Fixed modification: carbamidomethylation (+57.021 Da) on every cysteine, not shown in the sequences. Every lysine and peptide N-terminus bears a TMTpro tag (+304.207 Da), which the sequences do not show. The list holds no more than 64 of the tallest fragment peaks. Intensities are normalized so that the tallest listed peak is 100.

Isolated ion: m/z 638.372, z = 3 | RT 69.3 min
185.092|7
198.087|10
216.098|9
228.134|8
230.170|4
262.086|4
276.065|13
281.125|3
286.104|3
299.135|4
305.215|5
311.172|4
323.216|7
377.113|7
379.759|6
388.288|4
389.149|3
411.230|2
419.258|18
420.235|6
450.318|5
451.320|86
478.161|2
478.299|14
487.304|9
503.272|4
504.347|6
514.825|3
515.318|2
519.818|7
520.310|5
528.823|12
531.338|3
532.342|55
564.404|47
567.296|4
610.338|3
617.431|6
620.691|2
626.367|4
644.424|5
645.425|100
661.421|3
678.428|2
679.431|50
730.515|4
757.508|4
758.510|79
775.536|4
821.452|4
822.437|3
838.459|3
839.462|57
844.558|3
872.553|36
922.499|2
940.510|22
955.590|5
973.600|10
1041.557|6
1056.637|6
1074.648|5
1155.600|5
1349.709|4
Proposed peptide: NLLLNTTCDLK
Est. probability: 80%
Could also be: NLLINTTCDLK (15%)
These differ only by I and L, which have the same mass.
Measured neutral mass: 1912.094 Da
Assignments (first sequence): 198.087 [NT-H2O internal]; 216.098 [NT internal]; 228.134 [LN internal]; 262.086 [TC internal]; 276.065 [CD internal]; 305.215 [tag ion]; 377.113 [TCD internal]; 389.149 [CDL internal]; 411.230 [y4-H2O++]; 419.258 [b1]; 420.235 [y4++]; 451.320 [y1]; 478.161 [TTCD internal]; 504.347 [a2]; 515.318 [b2-NH3]; 532.342 [b2]; 564.404 [y2]; 617.431 [a3]; 645.425 [b3]; 661.421 [y3-H2O]; 679.431 [y3]; 730.515 [a4]; 758.510 [b4]; 821.452 [y4-H2O]; 822.437 [y4-NH3]; 839.462 [y4]; 844.558 [a5]; 872.553 [b5]; 922.499 [y5-H2O]; 940.510 [y5]; 955.590 [b6-H2O]; 973.600 [b6]; 1041.557 [y6]; 1056.637 [b7-H2O]; 1074.648 [b7]; 1155.600 [y7]; 1349.709 [b9]

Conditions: Source organism: Mus musculus. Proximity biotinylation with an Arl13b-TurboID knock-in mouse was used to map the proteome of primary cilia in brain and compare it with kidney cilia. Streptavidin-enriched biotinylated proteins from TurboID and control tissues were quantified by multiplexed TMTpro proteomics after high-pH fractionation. Proteins were digested with trypsin. Spectra were acquired by HCD fragmentation.